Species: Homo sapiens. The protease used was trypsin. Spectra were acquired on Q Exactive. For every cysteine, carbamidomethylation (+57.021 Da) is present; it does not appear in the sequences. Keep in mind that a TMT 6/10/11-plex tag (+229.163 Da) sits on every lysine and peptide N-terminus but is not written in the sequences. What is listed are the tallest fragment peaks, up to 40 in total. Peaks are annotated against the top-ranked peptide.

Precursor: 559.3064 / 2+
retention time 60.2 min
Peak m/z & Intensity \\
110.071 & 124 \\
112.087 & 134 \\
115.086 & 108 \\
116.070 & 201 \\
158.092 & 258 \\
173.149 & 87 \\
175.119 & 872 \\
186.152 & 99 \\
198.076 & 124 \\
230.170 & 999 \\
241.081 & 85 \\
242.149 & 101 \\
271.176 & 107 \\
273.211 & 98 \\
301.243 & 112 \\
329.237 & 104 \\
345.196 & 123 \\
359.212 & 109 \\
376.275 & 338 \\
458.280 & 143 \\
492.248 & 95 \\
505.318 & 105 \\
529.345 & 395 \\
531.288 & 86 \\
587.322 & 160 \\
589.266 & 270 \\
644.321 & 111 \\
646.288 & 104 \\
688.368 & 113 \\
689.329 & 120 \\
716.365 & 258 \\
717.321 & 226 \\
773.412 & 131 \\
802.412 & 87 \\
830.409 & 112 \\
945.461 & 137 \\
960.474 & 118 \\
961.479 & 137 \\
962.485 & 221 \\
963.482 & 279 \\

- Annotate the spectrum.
  - y_1, 175.119
- y_4, 531.288
- b_1, 329.237
- b_2, 458.280
- b_3, 587.322
- b_4, 716.365
- b_5, 830.409
- y_1-NH3, 158.092
- y_2-NH3, 271.176
- a_1, 301.243
- a_4, 688.368
- a_5, 802.412
- R-NH3 immonium, 112.087
- whole tag, 230.170

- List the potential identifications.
  VEEENIR
P(correct): 95%

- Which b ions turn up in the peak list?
  b1, b2, b3, b4 and b5.

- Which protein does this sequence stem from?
  WD repeat-containing protein 75 (WDR75, Q8IWA0), residues 2 to 8.

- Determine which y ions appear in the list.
  y1 and y4.